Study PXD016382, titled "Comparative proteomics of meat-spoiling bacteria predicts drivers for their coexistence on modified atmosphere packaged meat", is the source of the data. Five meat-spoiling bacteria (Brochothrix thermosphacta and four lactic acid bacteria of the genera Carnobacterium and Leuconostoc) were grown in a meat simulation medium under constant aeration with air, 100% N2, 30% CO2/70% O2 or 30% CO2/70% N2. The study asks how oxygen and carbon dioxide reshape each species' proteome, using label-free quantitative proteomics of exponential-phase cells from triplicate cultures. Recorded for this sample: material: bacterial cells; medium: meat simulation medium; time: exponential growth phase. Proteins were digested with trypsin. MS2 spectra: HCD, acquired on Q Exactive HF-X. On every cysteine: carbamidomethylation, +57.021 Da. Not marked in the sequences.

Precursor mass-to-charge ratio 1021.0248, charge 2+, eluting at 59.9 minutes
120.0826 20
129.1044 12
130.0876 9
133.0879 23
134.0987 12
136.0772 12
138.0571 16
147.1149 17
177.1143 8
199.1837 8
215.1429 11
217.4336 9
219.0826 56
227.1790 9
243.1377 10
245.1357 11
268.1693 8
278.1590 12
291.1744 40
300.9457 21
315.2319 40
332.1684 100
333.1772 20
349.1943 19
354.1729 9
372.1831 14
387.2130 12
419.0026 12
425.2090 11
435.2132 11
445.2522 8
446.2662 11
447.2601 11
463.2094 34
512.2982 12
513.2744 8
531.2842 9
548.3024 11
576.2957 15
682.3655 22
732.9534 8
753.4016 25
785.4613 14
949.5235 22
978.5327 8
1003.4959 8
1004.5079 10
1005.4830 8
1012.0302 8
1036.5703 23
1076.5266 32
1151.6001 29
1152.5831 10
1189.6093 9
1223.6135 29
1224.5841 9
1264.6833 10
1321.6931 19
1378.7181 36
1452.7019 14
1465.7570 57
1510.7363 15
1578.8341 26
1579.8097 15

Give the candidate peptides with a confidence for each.
AM(ox)LMLSGGIDSPVAGYLAMK (prob. 99%)

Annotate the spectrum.
mz,ion
147.1149,y1+ +K
278.1590,y2+ +M
349.1943,y3+ +A
682.3655,y6+ +GYL
753.4016,y7+ +A
949.5235,y9+ +PV
1036.5703,y10+ +S
1151.6001,y11+ +D
1264.6833,y12+ +I
1321.6931,y13+ +G
1378.7181,y14+ +G
1465.7570,y15+ +S
1578.8341,y16+ +L
219.0826,b2+ +AM(ox)
332.1684,b3+ +L
463.2094,b4+ +M
576.2957,b5+ +L
1005.4830,b10+
129.1044,y1-H2O+
130.0876,y1-NH3+
445.2522,y4-NH3+
268.1693,b3-CH4SO+
512.2982,b5-CH4SO+
435.2132,a4+
548.3024,a5+
1012.0302,p-H2O++
245.1357,int. LM
136.0772,imm Y

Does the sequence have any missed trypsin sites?
The peptide contains none.